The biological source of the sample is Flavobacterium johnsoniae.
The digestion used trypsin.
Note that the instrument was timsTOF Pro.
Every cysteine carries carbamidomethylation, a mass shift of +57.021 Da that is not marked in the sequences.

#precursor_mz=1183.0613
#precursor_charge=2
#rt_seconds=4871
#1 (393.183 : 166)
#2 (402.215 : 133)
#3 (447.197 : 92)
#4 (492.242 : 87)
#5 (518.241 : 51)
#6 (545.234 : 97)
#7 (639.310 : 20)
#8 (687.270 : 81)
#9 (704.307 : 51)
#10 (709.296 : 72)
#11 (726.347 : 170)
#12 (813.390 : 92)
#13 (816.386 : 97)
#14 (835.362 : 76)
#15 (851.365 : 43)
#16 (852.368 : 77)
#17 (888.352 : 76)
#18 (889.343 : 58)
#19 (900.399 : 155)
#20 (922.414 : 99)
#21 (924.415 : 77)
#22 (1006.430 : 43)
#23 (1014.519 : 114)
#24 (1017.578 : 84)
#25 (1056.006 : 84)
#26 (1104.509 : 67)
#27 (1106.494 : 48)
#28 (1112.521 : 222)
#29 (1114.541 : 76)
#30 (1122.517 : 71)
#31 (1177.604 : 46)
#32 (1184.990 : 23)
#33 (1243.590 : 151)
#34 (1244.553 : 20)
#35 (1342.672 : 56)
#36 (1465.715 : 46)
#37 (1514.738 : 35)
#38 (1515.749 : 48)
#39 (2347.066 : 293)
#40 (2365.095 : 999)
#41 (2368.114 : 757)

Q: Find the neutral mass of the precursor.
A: In daltons, 2364.108, from (m/z − 1.00728) × 2.

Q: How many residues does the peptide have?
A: 22 amino acid residues.

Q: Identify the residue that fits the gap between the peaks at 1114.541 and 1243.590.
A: For a gap of 129.049, the match is glutamate (E), with residue mass 129.043.

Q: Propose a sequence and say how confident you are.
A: AANFNEGFATVETISSSFVDMK
Confidence in the match: secure

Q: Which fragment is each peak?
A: 393.18 = y3 | 447.20 = int(ANFN) | 492.24 = y4 | 518.24 = b5 | 639.31 = y5 | 687.27 = b7-NH3 | 704.31 = b7 | 726.35 = y6 | 813.39 = y7 | 851.37 = b8 | 900.40 = y8 | 922.41 = b9 | 1006.43 = b10-NH3 | 1104.51 = b11-H2O | 1114.54 = y10 | 1122.52 = b11 | 1243.59 = y11 | 1342.67 = y12 | 1465.72 = b14 | 1514.74 = y14 | 1515.75 = y14 isotope | 2365.10 = prec

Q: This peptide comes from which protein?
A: Peptidyl-dipeptidase Dcp Metallo peptidase. MEROPS family M03A (SAMN05444388_101320, A0A1M5GA07), residues 545 to 566; the same sequence is also encoded elsewhere (other genes: 1).